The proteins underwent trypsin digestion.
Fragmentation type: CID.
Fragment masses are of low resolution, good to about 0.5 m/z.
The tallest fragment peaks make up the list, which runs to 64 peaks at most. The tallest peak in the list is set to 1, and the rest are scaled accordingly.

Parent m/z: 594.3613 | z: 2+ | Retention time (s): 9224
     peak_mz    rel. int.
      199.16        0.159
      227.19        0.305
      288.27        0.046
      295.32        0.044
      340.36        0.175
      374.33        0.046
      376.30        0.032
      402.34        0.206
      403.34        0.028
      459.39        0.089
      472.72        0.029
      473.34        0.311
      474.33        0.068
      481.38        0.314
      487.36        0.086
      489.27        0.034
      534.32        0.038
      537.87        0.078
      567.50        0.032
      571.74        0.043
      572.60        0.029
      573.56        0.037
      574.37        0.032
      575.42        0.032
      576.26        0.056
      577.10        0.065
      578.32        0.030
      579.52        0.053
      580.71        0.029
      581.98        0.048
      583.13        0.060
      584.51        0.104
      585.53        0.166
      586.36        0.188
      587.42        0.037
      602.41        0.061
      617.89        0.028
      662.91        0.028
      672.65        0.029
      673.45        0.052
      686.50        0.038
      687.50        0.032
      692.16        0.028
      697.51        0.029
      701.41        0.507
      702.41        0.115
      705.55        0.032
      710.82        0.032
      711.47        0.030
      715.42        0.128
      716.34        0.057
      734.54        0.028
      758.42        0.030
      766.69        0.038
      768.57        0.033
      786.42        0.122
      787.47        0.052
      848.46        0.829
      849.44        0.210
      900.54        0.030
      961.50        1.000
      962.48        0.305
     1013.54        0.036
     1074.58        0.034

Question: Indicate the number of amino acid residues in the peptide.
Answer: 10 residues in total.

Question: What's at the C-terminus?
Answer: R, that is, arginine.

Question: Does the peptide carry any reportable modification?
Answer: No, none to report.

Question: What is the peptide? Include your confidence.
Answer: {"ILLFDIANLR": "99%"}

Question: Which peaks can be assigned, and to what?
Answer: 288.27: y2 +LR; 402.34: y3 +N; 473.34: y4 +A; 586.36: y5 +I; 701.41: y6 +D; 848.46: y7 +F; 961.50: y8 +L; 481.38: y8(2+); 1074.58: y9 +L; 537.87: y9(2+); 227.19: b2 +IL; 340.36: b3 +L; 487.36: b4 +F; 602.41: b5 +D; 715.42: b6 +I; 786.42: b7 +A; 900.54: b8 +N; 1013.54: b9 +L; 697.51: b6-H2O; 768.57: b7-H2O; 199.16: a2; 459.39: a4; 585.53: precursor-H2O(2+); 403.34: y3 isotope; 474.33: y4 isotope; 587.42: y5 isotope; 702.41: y6 isotope; 716.34: b6 isotope; 787.47: b7 isotope; 849.44: y7 isotope; 962.48: y8 isotope

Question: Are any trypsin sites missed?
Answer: No site was missed.

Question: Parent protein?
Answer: Synaptic vesicle membrane protein VAT-1-like protein (CGI_10017469, K1Q9Q6), residues 97 to 106 (shared; other genes: 2).

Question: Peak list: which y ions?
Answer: y2, y3, y4, y5, y6, y7, y8 and y9.

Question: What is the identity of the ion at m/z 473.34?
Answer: The ion observed at m/z 473.34 is y4. It represents the last 4 residues (ANLR), charge 1+.